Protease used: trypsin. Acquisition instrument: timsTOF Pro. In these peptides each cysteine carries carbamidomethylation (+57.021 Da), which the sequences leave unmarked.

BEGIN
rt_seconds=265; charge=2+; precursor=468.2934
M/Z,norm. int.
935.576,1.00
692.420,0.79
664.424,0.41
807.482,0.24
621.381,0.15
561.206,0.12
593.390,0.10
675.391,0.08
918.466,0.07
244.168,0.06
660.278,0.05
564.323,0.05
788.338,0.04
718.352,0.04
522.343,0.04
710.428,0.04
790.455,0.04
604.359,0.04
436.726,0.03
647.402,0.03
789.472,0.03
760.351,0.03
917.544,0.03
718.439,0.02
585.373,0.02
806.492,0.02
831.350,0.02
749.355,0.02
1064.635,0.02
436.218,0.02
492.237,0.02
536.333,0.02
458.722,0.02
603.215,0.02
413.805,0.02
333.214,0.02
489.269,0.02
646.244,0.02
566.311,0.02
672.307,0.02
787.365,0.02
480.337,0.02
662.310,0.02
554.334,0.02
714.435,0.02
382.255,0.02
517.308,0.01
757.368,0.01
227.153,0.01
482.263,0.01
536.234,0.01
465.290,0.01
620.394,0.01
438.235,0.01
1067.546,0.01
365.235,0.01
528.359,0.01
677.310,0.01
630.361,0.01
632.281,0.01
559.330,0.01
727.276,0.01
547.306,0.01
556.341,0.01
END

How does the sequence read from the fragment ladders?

Precursor record: m/z 468.2934 | charge 2+ | neutral mass 934.572 Da.

y-ion ladder, read starting at the C-terminus, from H2O plus a proton (19.018):
y2 244.168: +225.150 = possibly K + P (order not shown)
y(n) 554.334: +310.166 = residues left unassigned
y(n) 710.428: +156.094 = R
y(n) 807.482: +97.054 = P
MH+ exceeds the last y ion by 128.10, corresponding to K

From a start of one proton (1.007), the b ions read from the N-terminal end:
b(n) 382.255: +381.248 = residues left unassigned
b(n) 621.381: +239.126 = residues left unassigned
b(n) 692.420: +71.039 = A
b(n) 789.472: +97.052 = P
MH+ - H2O - last b ion: 128.10 = K

Combined: KPR[gap 239.126]APK. These steps give only the mass of each gap.

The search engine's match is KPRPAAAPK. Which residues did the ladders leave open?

Gap 239.126 -> PAA (239.127)
Peptide mass: 934.571 Da (calculated).

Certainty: almost certain
Labelled peaks: precursor = 935.576, b7 = 692.420, a7 = 664.424, y8 = 807.482, b6 = 621.381, a6 = 593.390, b7-NH3 = 675.391, y2 = 244.168, int PRPAAA = 564.323, y7 = 710.428, y8-NH3 = 790.455, b6-NH3 = 604.359, b8 = 789.472, y6 = 554.334, b3 = 382.255